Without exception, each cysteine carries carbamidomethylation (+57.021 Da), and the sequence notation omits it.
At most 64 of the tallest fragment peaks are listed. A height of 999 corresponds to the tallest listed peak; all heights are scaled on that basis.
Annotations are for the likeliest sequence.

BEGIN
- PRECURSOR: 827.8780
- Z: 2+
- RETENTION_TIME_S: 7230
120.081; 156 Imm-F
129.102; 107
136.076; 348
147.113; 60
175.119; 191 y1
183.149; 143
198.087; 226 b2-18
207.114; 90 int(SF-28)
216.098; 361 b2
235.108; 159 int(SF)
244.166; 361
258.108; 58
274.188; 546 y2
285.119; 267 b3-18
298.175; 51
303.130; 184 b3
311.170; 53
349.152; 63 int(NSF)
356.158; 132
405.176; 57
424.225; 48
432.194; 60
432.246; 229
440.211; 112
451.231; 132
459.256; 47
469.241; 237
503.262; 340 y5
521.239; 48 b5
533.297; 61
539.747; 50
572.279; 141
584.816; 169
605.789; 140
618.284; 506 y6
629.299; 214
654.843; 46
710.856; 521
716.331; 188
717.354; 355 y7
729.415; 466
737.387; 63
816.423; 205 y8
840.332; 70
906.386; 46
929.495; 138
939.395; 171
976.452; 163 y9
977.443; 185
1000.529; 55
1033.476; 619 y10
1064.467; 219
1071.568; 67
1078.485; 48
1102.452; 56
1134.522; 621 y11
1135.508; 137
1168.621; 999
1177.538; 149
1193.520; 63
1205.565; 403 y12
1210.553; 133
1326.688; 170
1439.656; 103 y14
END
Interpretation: TNSFATGCVVN(deam)GGDVR (99%)
Error: -0.1 ppm
Share of listed intensity explained: 44%
Bonds covered: 12 of 15
Protein: Laminin subunit alpha-3 (LAMA3, Q16787)
Protein's organism: Homo sapiens
Observed mass: 1653.741 Da
Residues the ladder does not order: T1-N2, G12-D14

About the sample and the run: The sample was obtained from Homo sapiens. Recorded for this sample: fraction: 09. Peptides were fragmented with HCD.